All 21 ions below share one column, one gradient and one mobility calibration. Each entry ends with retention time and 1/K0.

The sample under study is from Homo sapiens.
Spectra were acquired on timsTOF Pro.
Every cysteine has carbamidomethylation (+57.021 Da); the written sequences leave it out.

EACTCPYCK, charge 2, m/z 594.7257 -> 1/K0 0.889, RT 18.2 min
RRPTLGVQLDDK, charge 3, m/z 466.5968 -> 1/K0 0.784, RT 29.0 min
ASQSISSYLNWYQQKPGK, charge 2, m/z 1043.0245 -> 1/K0 1.272, RT 62.2 min
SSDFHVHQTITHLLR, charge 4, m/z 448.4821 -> 1/K0 0.799, RT 43.8 min
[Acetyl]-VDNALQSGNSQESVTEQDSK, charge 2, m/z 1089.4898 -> 1/K0 1.177, RT 41.6 min
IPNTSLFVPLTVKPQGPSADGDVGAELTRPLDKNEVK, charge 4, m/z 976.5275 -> 1/K0 1.198, RT 76.3 min
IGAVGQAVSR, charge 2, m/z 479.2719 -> 1/K0 0.812, RT 25.8 min
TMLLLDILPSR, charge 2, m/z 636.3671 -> 1/K0 0.940, RT 92.8 min
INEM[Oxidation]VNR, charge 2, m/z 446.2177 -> 1/K0 0.787, RT 14.8 min
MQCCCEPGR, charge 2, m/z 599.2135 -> 1/K0 0.874, RT 16.4 min
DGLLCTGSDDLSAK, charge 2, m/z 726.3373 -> 1/K0 0.996, RT 51.6 min
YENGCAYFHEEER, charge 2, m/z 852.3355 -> 1/K0 1.084, RT 32.4 min
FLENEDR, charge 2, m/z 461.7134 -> 1/K0 0.817, RT 24.4 min
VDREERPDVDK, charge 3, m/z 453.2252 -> 1/K0 0.796, RT 14.3 min
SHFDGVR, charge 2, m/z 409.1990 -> 1/K0 0.782, RT 8.8 min
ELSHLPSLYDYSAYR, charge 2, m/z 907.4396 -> 1/K0 1.134, RT 63.9 min
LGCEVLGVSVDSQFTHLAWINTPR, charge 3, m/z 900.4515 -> 1/K0 0.960, RT 90.5 min
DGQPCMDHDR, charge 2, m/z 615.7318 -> 1/K0 0.893, RT 12.8 min
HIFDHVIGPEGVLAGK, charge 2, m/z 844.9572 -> 1/K0 1.112, RT 60.6 min
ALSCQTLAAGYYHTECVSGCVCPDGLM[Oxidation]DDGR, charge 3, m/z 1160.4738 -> 1/K0 1.084, RT 61.9 min
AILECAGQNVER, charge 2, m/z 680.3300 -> 1/K0 0.975, RT 36.4 min